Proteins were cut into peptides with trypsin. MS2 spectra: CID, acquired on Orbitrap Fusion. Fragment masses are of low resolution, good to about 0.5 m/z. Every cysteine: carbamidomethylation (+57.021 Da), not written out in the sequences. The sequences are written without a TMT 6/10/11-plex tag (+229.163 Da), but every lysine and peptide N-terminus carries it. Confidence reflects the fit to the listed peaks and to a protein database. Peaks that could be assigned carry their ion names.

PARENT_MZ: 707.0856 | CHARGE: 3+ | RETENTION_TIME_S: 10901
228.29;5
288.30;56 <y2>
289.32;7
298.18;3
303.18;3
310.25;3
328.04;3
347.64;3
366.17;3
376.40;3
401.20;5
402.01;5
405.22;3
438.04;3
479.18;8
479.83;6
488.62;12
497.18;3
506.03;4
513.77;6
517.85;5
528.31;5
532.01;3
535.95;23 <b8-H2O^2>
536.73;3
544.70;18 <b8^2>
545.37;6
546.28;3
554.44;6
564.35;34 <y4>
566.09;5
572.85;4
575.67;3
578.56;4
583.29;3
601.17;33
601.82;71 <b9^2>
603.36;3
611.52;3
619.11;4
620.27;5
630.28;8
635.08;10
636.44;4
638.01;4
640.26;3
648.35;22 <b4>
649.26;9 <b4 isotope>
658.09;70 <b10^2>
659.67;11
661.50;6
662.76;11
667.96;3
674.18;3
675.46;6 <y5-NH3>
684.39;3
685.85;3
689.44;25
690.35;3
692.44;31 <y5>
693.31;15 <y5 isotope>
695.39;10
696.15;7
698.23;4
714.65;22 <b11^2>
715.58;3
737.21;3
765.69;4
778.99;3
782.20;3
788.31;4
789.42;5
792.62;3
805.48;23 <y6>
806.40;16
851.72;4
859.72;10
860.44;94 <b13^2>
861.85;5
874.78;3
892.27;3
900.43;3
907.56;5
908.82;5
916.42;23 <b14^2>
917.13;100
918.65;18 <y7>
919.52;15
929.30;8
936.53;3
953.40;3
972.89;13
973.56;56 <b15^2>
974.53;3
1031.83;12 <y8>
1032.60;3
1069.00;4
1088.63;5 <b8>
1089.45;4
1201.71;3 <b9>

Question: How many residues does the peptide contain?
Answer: Length: 16 residues.

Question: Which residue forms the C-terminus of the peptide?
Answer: Arginine [R].

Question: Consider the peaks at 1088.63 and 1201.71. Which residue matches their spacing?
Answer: Gap: 113.08 | Match: leucine or isoleucine (L/I) | Residue mass: 113.08

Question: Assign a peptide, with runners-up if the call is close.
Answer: TM(+15.99)AVPETLLLLQYLIR
Conf.: 0.99

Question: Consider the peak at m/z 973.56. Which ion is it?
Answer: m/z 973.56 is labelled b15^2, which refers to the first 15 residues (TMAVPETLLLLQYLI), charge 2+.

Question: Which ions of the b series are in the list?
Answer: b4, b8, b9, b10, b11, b13, b14 and b15.

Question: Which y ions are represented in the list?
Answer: y2, y4, y5, y6, y7 and y8.

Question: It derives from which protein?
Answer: Nucleolar protein 11 C-terminal domain-containing protein (PAPYR_7972, A0ABQ8UBL1), residues 209 to 224.